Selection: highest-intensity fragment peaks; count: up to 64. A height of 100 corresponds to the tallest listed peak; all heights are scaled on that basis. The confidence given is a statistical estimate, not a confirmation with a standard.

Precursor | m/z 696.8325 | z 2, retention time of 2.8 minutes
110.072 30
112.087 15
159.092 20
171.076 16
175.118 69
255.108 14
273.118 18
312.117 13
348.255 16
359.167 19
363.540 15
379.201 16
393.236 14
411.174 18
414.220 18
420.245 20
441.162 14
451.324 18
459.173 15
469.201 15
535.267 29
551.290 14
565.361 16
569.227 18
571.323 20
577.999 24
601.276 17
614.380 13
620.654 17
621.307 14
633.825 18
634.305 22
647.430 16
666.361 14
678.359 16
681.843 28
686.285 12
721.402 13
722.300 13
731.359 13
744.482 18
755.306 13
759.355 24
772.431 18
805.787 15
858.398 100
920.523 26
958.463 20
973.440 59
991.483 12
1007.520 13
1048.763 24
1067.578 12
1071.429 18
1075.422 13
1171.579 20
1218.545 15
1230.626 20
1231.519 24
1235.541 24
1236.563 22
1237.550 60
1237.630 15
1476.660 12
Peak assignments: 175.118 [y1], 634.305 [y4], 858.398 [y6], 973.440 [y7], 420.245 [b1], 535.267 [b2], 759.355 [b4], 1218.545 [b7], 731.359 [a4], 411.174 [SHW internal], 110.072 [Imm-H], 112.087 [Imm-R-NH3], 159.092 [Imm-W]
Top hit: [+304.2071]-DDSHWWSR (prob. 90%)
Calculated mass: 1391.6543 Da
Bonds covered: 4 of 7
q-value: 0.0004
Source protein: Mitochondrial inner membrane m-AAA protease component AFG3L2 (AFG3L2, Q9Y4W6)
Observed mass: 1391.650 Da
Order not fixed by the main ion series: S3-H4, W5-S7

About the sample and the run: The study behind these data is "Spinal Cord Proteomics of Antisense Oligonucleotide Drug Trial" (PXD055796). The material is from Homo sapiens. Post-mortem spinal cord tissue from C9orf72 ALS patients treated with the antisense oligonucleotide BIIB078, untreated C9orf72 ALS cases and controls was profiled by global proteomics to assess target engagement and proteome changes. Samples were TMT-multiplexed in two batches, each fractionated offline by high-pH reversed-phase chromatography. Recorded for this sample: run type: fraction series; material: spinal cord tissue; extract: high-pH reversed-phase peptide fraction; fraction: 58. Peptides were generated by digestion with trypsin. Instrument: Orbitrap Astral; fragmentation: HCD.